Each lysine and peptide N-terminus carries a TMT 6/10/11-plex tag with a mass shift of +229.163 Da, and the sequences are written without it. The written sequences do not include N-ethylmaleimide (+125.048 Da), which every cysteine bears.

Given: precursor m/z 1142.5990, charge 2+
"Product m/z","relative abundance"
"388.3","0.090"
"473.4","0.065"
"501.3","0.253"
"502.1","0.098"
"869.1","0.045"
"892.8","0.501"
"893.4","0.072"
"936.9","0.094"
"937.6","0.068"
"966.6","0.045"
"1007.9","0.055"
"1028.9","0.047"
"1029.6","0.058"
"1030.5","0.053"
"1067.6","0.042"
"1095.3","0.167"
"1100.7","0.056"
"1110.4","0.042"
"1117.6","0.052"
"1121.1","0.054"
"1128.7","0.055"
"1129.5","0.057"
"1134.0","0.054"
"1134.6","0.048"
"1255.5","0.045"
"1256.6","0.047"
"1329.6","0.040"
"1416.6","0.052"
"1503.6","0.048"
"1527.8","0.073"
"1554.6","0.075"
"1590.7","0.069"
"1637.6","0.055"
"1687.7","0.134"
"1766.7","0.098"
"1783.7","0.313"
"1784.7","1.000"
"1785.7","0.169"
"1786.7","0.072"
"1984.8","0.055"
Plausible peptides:
#1 ASLPPSSSAEVSAIQCNIR, probability 90%
Modified residues: only the fixed ones; Calculated mass: 2283.1732 Da; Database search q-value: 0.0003; Protein match: Peroxisomal trans-2-enoyl-CoA reductase (Pecr, Q99MZ7); Location: 64-82; Measured neutral mass: 2283.183 Da; Residues whose order the peaks leave open: A1-S2, P4-V11, S12-R19
Fragment annotation:
m/z 388.3: b(2)
m/z 473.4: a(3)
m/z 501.3: b(3)
m/z 502.1: b(3) 13C
m/z 892.8: y(16)++
m/z 1029.6: y(8)
m/z 1255.5: b(11)
m/z 1766.7: y(16)-NH3
m/z 1783.7: y(16)

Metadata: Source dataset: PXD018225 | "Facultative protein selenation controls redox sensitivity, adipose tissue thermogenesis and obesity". The sample material stems from Mus musculus. Protein digestion was performed with trypsin. MS2 spectra: CID, acquired on LTQ Orbitrap Velos. Fragments were measured at unit resolution, so match them within 0.5 m/z.